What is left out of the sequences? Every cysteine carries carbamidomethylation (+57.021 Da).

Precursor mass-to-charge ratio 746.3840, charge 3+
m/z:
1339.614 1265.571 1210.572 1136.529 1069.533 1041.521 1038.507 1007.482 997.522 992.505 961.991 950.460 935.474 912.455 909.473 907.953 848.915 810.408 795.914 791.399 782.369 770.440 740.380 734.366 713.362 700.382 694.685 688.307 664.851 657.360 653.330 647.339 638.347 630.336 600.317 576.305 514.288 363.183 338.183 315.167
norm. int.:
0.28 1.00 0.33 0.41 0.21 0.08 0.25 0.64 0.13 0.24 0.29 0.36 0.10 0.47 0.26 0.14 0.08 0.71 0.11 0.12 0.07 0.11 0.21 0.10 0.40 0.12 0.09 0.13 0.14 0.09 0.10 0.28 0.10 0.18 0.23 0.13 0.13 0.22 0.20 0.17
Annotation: 363.18 y3, 576.31 y5, 647.34 y6, 810.41 y7, 909.47 y8, 1038.51 y9, 1210.57 y11, 1339.61 y12, 734.37 y13++, 912.46 y16++, 961.99 y17++, 997.52 y18++, 1069.53 y20++, 713.36 y20+++, 315.17 b4, 657.36 b7, 770.44 b8, 514.29 b10++, 600.32 b12++, 664.85 b13++, 795.91 b15++, 1136.53 y10-NH3, 782.37 y14-NH3++, 740.38 parent-H2O+++
Top hit: VGSAVKDLKEGDEVYANVSEK (confident)
Modifications: none
Formula: C96H157N25O36
Theoretical neutral mass: 2236.1223 Da
Precursor error: +3.5 ppm
Matched intensity: 61%
Source protein: NADPH-dependent alkenal/one oxidoreductase, chloroplastic (AOR, Q9ZUC1)
Species: Arabidopsis thaliana
Measured neutral mass: 2236.130 Da

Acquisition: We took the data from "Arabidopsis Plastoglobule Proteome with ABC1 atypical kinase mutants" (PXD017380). The sample was prepared from Arabidopsis thaliana. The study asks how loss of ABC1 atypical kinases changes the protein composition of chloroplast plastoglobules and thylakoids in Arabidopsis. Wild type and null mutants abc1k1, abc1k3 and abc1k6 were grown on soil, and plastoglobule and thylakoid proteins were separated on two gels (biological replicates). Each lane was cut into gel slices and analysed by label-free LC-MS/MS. Recorded for this sample: strain: Col-0; time: 2.5 weeks growth; medium: soil, 16 hour photoperiod. The digest was prepared with trypsin. Spectra were acquired on Q Exactive.